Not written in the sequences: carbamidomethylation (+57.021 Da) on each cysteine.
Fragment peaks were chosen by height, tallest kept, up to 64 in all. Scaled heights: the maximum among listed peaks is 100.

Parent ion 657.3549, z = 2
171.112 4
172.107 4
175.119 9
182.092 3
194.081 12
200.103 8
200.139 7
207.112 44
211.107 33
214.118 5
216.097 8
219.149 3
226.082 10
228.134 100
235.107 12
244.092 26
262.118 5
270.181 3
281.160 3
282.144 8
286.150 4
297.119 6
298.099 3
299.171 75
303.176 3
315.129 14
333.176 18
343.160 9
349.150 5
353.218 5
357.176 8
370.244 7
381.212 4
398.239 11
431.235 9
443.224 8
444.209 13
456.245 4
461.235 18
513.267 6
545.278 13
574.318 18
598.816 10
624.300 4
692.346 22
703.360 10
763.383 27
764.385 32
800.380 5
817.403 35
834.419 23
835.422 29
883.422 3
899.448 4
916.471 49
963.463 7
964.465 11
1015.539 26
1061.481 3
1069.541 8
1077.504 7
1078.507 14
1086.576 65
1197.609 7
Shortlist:
* VQAVVNELQGEK: firm, 99%
Modifications: none
Cleavages seen: 8 of 11
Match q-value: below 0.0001
From protein: Transcription termination/antitermination protein NusA (nusA, Q5LWL2)
Location: 266-277
Observed mass: 1312.695 Da
Order not shown by the fragments: V1-Q2, G10-K12
Annotation: 228.134 [b2], 299.171 [b3], 1086.576 [y10], 916.471 [y8], 817.403 [y7], 211.107 [b2-NH3], 1015.539 [y9], 244.092 [internal NE], 333.176 [y3], 574.318 [y5], 461.235 [y4], 315.129 [internal QGE], 444.209 [y4-NH3], 398.239 [b4], 226.082 [internal NE-H2O], 598.816 [y11-H2O++], 703.360 [y6], 343.160 [internal VNE], 282.144 [b3-NH3], 200.103 [internal QA], 443.224 [y4-H2O], 357.176 [internal NEL], 1069.541 [y10-NH3], 216.097 [internal NE-CO], 370.244 [a4], 1197.609 [y11-NH3], 200.139 [a2], 297.119 [internal QGE-H2O], 214.118 [internal VN], 800.380 [y7-NH3], 171.112 [internal AV], 381.212 [b4-NH3], 456.245 [internal VNEL], 172.107 [internal QA-CO], 899.448 [y8-NH3], 270.181 [internal AVV], 281.160 [b3-H2O]
Apparently also in the isolation window: SFNEAAFNGAQR [z=2] - 175.119 [y1], 235.107 [b2], 303.176 [y2], 349.150 [b3], 431.235 [y4], 545.278 [y5], 692.346 [y6], 763.383 [y7], 834.419 [y8], 963.463 [y9], 1077.504 [y10]

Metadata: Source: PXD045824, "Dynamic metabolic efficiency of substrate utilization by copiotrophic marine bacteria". Species listed for the study: Alteromonas macleodii and Ruegeria pomeroyi DSS-3. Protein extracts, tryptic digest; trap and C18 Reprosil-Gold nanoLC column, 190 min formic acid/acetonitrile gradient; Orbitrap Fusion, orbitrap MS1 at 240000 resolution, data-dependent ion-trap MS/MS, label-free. Recorded for this sample: strain: DSS-3; material: cells; medium: acetate. Digestion enzyme: trypsin. The data come from Orbitrap Fusion.